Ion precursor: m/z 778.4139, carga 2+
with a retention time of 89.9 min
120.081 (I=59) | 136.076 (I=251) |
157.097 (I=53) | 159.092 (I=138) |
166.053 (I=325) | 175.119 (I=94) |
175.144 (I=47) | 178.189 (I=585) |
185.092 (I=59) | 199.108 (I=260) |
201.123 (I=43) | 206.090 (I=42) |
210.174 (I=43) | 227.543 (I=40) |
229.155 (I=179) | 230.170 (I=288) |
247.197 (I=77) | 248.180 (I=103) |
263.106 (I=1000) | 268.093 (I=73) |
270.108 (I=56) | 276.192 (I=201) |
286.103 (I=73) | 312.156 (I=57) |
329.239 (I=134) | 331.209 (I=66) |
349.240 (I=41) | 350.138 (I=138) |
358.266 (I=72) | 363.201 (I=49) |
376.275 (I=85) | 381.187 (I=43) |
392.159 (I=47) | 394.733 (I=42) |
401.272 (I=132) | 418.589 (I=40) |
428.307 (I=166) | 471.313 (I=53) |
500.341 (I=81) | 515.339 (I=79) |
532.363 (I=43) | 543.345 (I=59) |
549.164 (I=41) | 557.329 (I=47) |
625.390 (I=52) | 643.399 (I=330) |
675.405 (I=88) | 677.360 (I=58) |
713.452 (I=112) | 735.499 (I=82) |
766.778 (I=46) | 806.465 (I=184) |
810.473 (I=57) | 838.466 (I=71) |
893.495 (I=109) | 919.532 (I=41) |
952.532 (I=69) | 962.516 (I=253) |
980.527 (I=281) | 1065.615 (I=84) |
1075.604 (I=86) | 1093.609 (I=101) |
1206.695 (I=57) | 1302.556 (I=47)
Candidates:
* (+229.16)-VVSQYSSLLSPM(+15.99), 98%
Modified residues: a TMT 6/10/11-plex tag on the N-terminus and oxidation on M12; Molecular formula: C66[13C]4H115N14[15N]O22S; Calculated mass: 1554.8166 Da; Matched intensity: 56%; Source protein: T-complex protein 1 subunit delta (CCT4, P50991); Protein's organism: Homo sapiens; Neutral mass: 1554.813 Da; Order not fixed by the main ion series: none
Ions assigned: imm. Y at 136.076, int SP-CO at 157.097, y1 at 166.053, int SP at 185.092, y2-CH4SO at 199.108, int SL at 201.123, whole tag at 230.170, y2 at 263.106, b1 at 329.239, y3 at 350.138, b2 at 428.307, b3 at 515.339, b4-H2O at 625.390, b4 at 643.399, b5 at 806.465, b6 at 893.495, a7 at 952.532, b7-H2O at 962.516, b7 at 980.527, a8 at 1065.615, b8-H2O at 1075.604, b8 at 1093.609, b9 at 1206.695

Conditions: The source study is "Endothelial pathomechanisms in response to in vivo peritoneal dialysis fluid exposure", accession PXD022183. The sample was taken from Homo sapiens. Enzyme: trypsin. Spectra from Q Exactive, fragmentation method HCD.